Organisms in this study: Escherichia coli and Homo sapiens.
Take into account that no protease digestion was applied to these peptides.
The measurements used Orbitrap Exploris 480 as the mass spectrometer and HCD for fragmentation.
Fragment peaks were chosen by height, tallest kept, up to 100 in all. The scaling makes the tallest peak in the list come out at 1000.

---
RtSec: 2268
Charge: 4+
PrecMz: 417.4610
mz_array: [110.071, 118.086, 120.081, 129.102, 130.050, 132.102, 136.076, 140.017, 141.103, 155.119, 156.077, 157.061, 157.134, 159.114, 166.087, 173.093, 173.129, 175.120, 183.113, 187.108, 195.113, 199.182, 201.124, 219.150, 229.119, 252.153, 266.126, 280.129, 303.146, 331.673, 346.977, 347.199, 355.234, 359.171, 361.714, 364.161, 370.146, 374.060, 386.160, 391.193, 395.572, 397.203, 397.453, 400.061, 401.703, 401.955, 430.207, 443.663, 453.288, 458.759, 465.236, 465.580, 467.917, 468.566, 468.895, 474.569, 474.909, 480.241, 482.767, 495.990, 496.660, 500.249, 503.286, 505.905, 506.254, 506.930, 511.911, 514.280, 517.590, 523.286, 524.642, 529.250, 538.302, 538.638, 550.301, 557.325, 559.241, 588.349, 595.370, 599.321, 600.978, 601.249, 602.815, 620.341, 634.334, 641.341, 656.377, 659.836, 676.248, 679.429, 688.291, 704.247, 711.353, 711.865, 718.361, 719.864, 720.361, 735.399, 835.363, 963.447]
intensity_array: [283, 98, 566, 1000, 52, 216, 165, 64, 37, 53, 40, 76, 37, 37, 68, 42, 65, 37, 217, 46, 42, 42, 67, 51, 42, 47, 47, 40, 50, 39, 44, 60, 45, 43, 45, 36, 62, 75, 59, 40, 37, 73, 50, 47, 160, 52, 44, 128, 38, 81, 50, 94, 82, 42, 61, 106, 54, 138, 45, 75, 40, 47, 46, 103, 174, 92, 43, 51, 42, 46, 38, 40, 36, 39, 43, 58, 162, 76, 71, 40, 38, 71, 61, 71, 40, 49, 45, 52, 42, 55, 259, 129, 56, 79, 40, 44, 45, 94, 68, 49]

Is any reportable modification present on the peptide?
Nope.

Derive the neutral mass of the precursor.
The value is 1665.815 Da, the product of (m/z − 1.00728) and 4.

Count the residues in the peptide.
Peptide length = 14 residues.

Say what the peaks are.
- y1, 118.09
- F immonium, 120.08
- y2-NH3, 229.12
- b5(2+), 280.13
- b3, 359.17
- b4, 430.21
- b12(3+), 474.57
- b5, 559.24
- b10(2+), 602.82
- b11(2+), 659.84
- b6, 688.29
- b12(2+), 711.35
- b7, 835.36
- b8, 963.45

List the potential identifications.
SDRAEEFKKLNCQV
Posterior probability: 99%

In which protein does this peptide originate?
Peroxiredoxin-1 (PRDX1, Q06830, Homo sapiens), residues 60 to 73.

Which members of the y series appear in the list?
y1.